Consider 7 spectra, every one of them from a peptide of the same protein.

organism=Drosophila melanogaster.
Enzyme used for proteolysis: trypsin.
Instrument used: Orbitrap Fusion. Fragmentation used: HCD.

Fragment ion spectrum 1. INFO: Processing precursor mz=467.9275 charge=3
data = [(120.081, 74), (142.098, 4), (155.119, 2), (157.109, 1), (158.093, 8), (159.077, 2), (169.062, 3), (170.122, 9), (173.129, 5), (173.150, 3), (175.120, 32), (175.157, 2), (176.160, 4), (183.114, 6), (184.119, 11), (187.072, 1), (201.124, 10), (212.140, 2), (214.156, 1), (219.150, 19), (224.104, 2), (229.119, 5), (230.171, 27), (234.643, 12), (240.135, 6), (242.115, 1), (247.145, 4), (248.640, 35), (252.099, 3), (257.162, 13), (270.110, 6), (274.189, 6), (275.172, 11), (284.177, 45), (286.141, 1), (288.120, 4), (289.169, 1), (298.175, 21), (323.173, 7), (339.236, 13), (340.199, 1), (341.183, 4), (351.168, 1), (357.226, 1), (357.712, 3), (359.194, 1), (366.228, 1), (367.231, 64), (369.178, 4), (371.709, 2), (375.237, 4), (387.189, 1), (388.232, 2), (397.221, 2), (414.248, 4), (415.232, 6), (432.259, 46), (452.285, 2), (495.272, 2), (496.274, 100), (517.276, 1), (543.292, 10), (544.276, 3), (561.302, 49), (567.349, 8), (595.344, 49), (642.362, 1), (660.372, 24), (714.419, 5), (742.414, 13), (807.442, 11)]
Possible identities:
1. (+229.16)-HEVFVEGTVR - 0.99
Identified fragments:
- immonium F, 120.081
- y(1)-H2O+, 157.109
- y(1)-NH3+, 158.093
- internal GT, 159.077
- internal EG-H2O, 169.062
- internal TV-CO, 173.129
- y(1)+, 175.120
- internal TV-H2O, 183.114
- b(1)++, 184.119
- internal EG, 187.072
- internal TV, 201.124
- internal VF-CO, 219.150
- internal EV, 229.119
- whole tag, 230.171
- internal VF, 247.145
- b(2)++, 248.640
- y(2)-NH3+, 257.162
- internal EGT-H2O, 270.110
- y(2)+, 274.189
- internal VEG, 286.141
- internal EGT, 288.120
- b(3)-H2O++, 289.169
- b(3)++, 298.175
- a(1)+, 339.236
- y(3)-H2O+, 357.226
- b(1)+, 367.231
- b(4)++, 371.709
- y(3)+, 375.237
- internal VEGT, 387.189
- y(4)-H2O+, 414.248
- y(4)-NH3+, 415.232
- y(4)+, 432.259
- b(2)+, 496.274
- y(5)-H2O+, 543.292
- y(5)-NH3+, 544.276
- y(5)+, 561.302
- a(3)+, 567.349
- b(3)+, 595.344
- y(6)-H2O+, 642.362
- y(6)+, 660.372
- a(4)+, 714.419
- b(4)+, 742.414
- y(7)+, 807.442

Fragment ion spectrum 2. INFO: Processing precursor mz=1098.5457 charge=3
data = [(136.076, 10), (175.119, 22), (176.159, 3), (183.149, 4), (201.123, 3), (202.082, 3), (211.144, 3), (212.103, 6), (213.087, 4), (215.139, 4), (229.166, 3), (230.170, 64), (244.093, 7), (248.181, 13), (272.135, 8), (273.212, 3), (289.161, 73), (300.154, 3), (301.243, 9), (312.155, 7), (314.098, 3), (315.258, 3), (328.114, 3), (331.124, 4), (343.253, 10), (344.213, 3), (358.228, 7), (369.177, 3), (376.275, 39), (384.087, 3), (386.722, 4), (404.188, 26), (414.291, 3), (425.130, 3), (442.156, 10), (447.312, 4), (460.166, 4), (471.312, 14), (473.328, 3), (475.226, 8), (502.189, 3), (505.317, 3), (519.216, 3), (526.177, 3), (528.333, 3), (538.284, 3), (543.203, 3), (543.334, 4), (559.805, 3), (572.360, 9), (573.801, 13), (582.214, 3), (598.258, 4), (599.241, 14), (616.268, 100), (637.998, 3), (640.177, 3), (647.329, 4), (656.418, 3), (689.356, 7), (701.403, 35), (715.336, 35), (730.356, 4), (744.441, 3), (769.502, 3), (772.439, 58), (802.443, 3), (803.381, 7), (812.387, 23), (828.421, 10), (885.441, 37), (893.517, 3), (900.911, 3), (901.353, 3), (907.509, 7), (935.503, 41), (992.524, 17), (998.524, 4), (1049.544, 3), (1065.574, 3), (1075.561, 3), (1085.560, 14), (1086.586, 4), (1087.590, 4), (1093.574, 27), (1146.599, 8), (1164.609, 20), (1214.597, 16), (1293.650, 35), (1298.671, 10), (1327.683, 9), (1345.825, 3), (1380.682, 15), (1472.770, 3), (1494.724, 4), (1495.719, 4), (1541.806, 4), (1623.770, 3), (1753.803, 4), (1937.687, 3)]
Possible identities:
1. (+229.16)-GALTEAYGTAESNEETLLESLGLVPDDNR - 0.99
Identified fragments:
- immonium Y, 136.076
- y(1)+, 175.119
- internal SL, 201.123
- internal SN, 202.082
- internal PD, 213.087
- internal LT, 215.139
- whole tag, 230.170
- internal NE, 244.093
- y(2)-NH3+, 272.135
- y(2)+, 289.161
- internal VPD, 312.155
- internal PDD, 328.114
- internal ESN, 331.124
- b(2)+, 358.228
- y(3)+, 404.188
- internal PDDN, 442.156
- internal ESNE, 460.166
- b(3)+, 471.312
- y(4)-NH3+, 502.189
- y(4)+, 519.216
- b(4)+, 572.360
- y(5)-H2O+, 598.258
- y(5)-NH3+, 599.241
- y(5)+, 616.268
- b(5)+, 701.403
- y(6)+, 715.336
- a(6)+, 744.441
- b(6)+, 772.439
- y(7)+, 828.421
- y(8)+, 885.441
- a(7)+, 907.509
- b(7)+, 935.503
- b(8)+, 992.524
- y(9)+, 998.524
- a(9)+, 1065.574
- b(9)-H2O+, 1075.561
- y(10)+, 1085.560
- b(9)+, 1093.574
- b(10)-H2O+, 1146.599
- b(10)+, 1164.609
- y(11)+, 1214.597
- b(11)+, 1293.650
- y(12)+, 1327.683
- b(12)+, 1380.682
- b(13)+, 1494.724
- y(28)-NH3++, 1495.719
- y(14)+, 1541.806
- b(14)+, 1623.770

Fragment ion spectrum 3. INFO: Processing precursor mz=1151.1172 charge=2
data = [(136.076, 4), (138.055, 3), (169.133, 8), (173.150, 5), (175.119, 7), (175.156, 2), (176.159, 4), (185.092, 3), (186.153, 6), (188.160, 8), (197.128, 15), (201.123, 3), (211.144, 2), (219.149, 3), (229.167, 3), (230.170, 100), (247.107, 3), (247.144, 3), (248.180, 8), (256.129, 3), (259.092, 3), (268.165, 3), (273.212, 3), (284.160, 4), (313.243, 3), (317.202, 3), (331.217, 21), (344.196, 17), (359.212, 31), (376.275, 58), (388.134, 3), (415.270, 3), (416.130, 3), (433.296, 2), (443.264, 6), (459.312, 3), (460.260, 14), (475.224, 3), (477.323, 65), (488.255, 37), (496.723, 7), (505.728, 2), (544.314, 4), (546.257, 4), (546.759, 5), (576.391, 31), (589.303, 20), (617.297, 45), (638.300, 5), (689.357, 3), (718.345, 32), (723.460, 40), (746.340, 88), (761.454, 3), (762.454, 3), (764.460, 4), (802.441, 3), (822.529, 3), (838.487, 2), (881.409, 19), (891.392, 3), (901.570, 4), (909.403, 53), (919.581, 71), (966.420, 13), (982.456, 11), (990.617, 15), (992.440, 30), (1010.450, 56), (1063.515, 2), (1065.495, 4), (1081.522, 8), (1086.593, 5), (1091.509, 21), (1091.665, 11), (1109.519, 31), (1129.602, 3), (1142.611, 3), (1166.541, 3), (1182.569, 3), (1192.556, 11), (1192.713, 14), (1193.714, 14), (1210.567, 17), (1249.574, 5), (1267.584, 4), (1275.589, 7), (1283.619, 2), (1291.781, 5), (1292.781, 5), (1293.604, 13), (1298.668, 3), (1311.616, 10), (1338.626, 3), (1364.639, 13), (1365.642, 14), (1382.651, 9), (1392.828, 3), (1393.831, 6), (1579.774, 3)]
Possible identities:
1. (+229.16)-EEEEYTVTTAPVFVTK(+229.16) - 0.99
Identified fragments:
- immonium Y, 136.076
- internal PV-CO, 169.133
- internal PV, 197.128
- internal TV, 201.123
- internal VF-CO, 219.149
- whole tag, 230.170
- internal VF, 247.144
- internal EE, 259.092
- internal APV, 268.165
- a(1)+, 331.217
- internal PVF, 344.196
- b(1)+, 359.212
- y(1)+, 376.275
- internal EEE, 388.134
- internal PVFV, 443.264
- y(2)-H2O+, 459.312
- a(2)+, 460.260
- y(2)+, 477.323
- b(2)+, 488.255
- internal PVFVT, 544.314
- y(3)+, 576.391
- a(3)+, 589.303
- b(3)+, 617.297
- a(4)+, 718.345
- y(4)+, 723.460
- b(4)+, 746.340
- y(5)+, 822.529
- a(5)+, 881.409
- b(5)-H2O+, 891.392
- y(6)-H2O+, 901.570
- b(5)+, 909.403
- y(6)+, 919.581
- a(6)+, 982.456
- y(7)+, 990.617
- b(6)-H2O+, 992.440
- b(6)+, 1010.450
- a(7)+, 1081.522
- b(7)-H2O+, 1091.509
- y(8)+, 1091.665
- b(7)+, 1109.519
- prec-NH3++, 1142.611
- a(8)+, 1182.569
- b(8)-H2O+, 1192.556
- y(9)+, 1192.713
- y(9)+ M+1, 1193.714
- b(8)+, 1210.567
- a(9)+, 1283.619
- y(10)+, 1291.781
- y(10)+ M+1, 1292.781
- b(9)-H2O+, 1293.604
- b(9)+, 1311.616
- b(10)-H2O+, 1364.639
- b(10)-H2O+ M+1, 1365.642
- b(10)+, 1382.651
- y(11)+, 1392.828

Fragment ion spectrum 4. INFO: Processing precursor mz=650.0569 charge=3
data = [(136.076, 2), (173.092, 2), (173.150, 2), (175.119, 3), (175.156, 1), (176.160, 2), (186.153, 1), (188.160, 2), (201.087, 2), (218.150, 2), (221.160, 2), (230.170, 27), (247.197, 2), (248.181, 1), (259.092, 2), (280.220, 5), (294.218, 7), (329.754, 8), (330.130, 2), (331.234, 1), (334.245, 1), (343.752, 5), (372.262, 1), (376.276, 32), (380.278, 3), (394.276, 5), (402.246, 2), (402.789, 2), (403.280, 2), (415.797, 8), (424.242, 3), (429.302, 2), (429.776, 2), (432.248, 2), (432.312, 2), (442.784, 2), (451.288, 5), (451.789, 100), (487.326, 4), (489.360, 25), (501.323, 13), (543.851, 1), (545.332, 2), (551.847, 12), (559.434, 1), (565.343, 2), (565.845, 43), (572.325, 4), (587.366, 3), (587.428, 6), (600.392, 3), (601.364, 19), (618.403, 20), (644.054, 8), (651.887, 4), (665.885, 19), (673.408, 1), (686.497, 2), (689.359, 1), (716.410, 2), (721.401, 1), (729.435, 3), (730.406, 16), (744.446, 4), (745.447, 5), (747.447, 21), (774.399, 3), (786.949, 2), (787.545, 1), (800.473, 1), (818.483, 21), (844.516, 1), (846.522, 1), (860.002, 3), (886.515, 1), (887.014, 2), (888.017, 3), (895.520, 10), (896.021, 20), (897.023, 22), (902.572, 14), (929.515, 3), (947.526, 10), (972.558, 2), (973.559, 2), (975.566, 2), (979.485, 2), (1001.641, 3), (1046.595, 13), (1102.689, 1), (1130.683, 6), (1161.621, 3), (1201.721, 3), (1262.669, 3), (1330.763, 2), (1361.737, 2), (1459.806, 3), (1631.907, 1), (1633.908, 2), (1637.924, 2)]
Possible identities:
1. (+229.16)-K(+229.16)VTDVEAEELK(+229.16) - 0.99
Identified fragments:
- internal EA-CO, 173.092
- internal EA, 201.087
- whole tag, 230.170
- internal EE, 259.092
- b(1)++, 294.218
- internal EAE, 330.130
- b(2)++, 343.752
- y(1)+, 376.276
- b(3)++, 394.276
- b(4)-H2O++, 442.784
- b(4)++, 451.789
- y(2)+, 489.360
- b(5)++, 501.323
- a(1)+, 559.434
- b(6)++, 565.845
- b(1)+, 587.428
- y(3)-H2O+, 600.392
- b(7)++, 601.364
- y(3)+, 618.403
- prec-H2O+++, 644.054
- b(8)++, 665.885
- b(2)+, 686.497
- b(9)-H2O++, 721.401
- y(4)-H2O+, 729.435
- b(9)++, 730.406
- y(4)+, 747.447
- b(10)++, 786.949
- b(3)+, 787.545
- y(5)-H2O+, 800.473
- y(5)+, 818.483
- b(4)+, 902.572
- y(6)-H2O+, 929.515
- y(6)+, 947.526
- b(5)+, 1001.641
- y(7)+, 1046.595
- a(6)+, 1102.689
- b(6)+, 1130.683
- y(8)+, 1161.621
- b(7)+, 1201.721
- y(9)+, 1262.669
- b(8)+, 1330.763
- y(10)+, 1361.737
- b(9)+, 1459.806

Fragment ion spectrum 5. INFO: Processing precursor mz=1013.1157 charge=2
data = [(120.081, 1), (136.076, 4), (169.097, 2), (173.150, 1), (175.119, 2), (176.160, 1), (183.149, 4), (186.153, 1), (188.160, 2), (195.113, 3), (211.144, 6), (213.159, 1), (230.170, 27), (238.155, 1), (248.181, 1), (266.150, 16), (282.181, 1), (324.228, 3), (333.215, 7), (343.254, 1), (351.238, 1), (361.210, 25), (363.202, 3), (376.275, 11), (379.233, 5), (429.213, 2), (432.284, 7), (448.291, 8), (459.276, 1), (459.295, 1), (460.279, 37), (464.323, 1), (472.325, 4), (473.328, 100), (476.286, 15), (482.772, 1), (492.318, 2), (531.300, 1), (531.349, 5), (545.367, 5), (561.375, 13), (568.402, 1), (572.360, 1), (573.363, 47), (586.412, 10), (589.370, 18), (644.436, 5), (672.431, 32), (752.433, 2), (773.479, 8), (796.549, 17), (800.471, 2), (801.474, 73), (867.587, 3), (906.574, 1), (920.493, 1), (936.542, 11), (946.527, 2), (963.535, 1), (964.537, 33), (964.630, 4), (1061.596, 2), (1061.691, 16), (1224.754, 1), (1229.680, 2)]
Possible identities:
1. (+229.16)-MVLVEYPPAPLIPK(+229.16) - 0.99
Identified fragments:
- immonium Y, 136.076
- internal PA, 169.097
- internal PL-CO, 183.149
- internal PP, 195.113
- internal PL, 211.144
- internal VL, 213.159
- whole tag, 230.170
- internal PPA, 266.150
- internal APL, 282.181
- internal PLI, 324.228
- a(1)+, 333.215
- b(1)+, 361.210
- internal PPAP, 363.202
- y(1)+, 376.275
- internal PAPL, 379.233
- internal YPPA, 429.213
- a(2)+, 432.284
- b(2)+, 460.279
- y(2)+, 473.328
- internal PPAPL, 476.286
- internal PAPLI, 492.318
- y(8)++, 531.349
- a(3)+, 545.367
- y(3)-H2O+, 568.402
- b(3)+, 573.363
- y(3)+, 586.412
- internal PPAPLI, 589.370
- a(4)+, 644.436
- b(4)+, 672.431
- a(5)+, 773.479
- y(5)+, 796.549
- b(5)+, 801.474
- y(6)+, 867.587
- a(6)+, 936.542
- b(6)-H2O+, 946.527
- b(6)+, 964.537
- y(7)+, 964.630
- b(7)+, 1061.596
- y(8)+, 1061.691
- y(9)+, 1224.754
- b(9)+, 1229.680

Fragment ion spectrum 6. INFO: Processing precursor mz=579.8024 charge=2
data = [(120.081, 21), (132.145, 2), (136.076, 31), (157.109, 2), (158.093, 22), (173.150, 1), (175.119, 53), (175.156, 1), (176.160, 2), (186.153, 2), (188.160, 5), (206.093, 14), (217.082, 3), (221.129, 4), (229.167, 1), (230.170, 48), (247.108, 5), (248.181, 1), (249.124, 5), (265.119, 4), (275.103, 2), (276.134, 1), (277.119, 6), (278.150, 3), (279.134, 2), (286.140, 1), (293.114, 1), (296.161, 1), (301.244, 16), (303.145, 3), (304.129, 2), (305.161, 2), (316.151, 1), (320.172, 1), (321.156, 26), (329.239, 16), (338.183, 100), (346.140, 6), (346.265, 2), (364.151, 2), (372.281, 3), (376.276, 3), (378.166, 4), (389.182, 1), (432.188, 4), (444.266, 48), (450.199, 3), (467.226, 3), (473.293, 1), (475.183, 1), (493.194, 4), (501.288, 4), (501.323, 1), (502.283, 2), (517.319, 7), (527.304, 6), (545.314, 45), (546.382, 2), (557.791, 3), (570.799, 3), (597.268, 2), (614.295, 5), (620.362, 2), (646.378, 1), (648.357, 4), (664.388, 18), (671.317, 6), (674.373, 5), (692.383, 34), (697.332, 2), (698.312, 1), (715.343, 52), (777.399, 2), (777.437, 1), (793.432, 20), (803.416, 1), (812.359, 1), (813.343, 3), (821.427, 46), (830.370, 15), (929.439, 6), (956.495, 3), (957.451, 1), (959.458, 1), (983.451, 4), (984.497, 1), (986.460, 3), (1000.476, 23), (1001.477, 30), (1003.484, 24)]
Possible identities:
1. (+229.16)-VDTFEYR - 0.99
Identified fragments:
- immonium F, 120.081
- immonium Y, 136.076
- y(1)-H2O+, 157.109
- y(1)-NH3+, 158.093
- y(1)+, 175.119
- internal DT, 217.082
- internal TF-CO, 221.129
- whole tag, 230.170
- internal TF, 249.124
- internal EY-CO, 265.119
- internal EY-H2O, 275.103
- internal FE, 277.119
- internal EY, 293.114
- a(1)+, 301.244
- y(2)-H2O+, 320.172
- y(2)-NH3+, 321.156
- b(1)+, 329.239
- y(2)+, 338.183
- internal DTF-H2O, 346.140
- internal DTF, 364.151
- internal TFE, 378.166
- b(2)+, 444.266
- y(3)-NH3+, 450.199
- y(3)+, 467.226
- internal DTFE, 493.194
- a(3)+, 517.319
- b(3)-H2O+, 527.304
- b(3)+, 545.314
- prec-H2O++, 570.799
- y(4)-NH3+, 597.268
- y(4)+, 614.295
- a(4)+, 664.388
- b(4)-H2O+, 674.373
- b(4)+, 692.383
- y(5)-H2O+, 697.332
- y(5)-NH3+, 698.312
- y(5)+, 715.343
- a(5)+, 793.432
- b(5)-H2O+, 803.416
- y(6)-H2O+, 812.359
- y(6)-NH3+, 813.343
- b(5)+, 821.427
- y(6)+, 830.370
- a(6)+, 956.495
- b(6)+, 984.497

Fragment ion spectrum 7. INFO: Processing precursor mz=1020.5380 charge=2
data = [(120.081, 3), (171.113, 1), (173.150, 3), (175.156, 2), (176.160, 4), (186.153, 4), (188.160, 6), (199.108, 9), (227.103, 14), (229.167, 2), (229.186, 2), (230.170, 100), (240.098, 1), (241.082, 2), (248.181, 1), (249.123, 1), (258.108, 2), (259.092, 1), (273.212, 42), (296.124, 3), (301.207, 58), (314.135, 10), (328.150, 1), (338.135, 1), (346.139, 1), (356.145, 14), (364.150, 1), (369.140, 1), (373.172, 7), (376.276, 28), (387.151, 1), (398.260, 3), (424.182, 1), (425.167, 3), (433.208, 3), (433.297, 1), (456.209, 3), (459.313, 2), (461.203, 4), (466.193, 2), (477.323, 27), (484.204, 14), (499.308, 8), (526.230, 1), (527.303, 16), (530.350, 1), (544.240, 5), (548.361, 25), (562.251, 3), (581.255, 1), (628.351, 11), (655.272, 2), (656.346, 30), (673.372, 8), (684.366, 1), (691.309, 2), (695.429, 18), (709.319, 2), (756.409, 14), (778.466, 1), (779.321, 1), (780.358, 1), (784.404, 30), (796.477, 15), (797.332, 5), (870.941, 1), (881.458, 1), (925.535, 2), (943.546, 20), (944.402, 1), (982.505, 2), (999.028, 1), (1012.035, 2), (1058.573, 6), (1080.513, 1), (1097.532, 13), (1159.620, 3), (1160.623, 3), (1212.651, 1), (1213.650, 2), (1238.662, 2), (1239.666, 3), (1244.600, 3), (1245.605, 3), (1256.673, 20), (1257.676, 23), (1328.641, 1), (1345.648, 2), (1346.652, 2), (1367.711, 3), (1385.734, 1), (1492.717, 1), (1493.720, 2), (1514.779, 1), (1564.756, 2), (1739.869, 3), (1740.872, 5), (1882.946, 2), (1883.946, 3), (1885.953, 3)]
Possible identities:
1. (+229.16)-APEEQPTDFTFATK(+229.16) - 0.99
Identified fragments:
- immonium F, 120.081
- internal PT-CO, 171.113
- internal PT, 199.108
- internal PE, 227.103
- whole tag, 230.170
- internal EQ-H2O, 240.098
- internal EE-H2O, 241.082
- internal FT, 249.123
- internal EQ, 258.108
- internal EE, 259.092
- a(1)+, 273.212
- internal PTD-H2O, 296.124
- b(1)+, 301.207
- internal PTD, 314.135
- internal PEE-H2O, 338.135
- internal TDF-H2O, 346.139
- internal PEE, 356.145
- internal TDF, 364.150
- internal EEQ-H2O, 369.140
- y(1)+, 376.276
- internal EEQ, 387.151
- b(2)+, 398.260
- internal EQPT, 456.209
- y(2)-H2O+, 459.313
- internal PTDF, 461.203
- y(2)+, 477.323
- internal PEEQ, 484.204
- a(3)+, 499.308
- b(3)+, 527.303
- y(3)-H2O+, 530.350
- y(3)+, 548.361
- internal PTDFT, 562.251
- internal PEEQP, 581.255
- a(4)+, 628.351
- b(4)+, 656.346
- y(4)+, 695.429
- internal PTDFTF, 709.319
- a(5)+, 756.409
- y(5)-H2O+, 778.466
- b(5)+, 784.404
- y(5)+, 796.477
- b(6)+, 881.458
- y(6)-H2O+, 925.535
- y(6)+, 943.546
- b(7)+, 982.505
- y(7)+, 1058.573
- b(8)-NH3+, 1080.513
- b(8)+, 1097.532
- y(8)+, 1159.620
- y(8)+ M+1, 1160.623
- y(9)-H2O+, 1238.662
- y(9)-H2O+ M+1, 1239.666
- b(9)+, 1244.600
- b(9)+ M+1, 1245.605
- y(9)+, 1256.673
- y(9)+ M+1, 1257.676
- b(10)+, 1345.648
- b(10)+ M+1, 1346.652
- y(10)-NH3+, 1367.711
- b(11)+, 1492.717
- b(11)+ M+1, 1493.720
- y(13)+, 1739.869
- y(13)+ M+1, 1740.872

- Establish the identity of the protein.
  Titin (sls, Q9I7U4).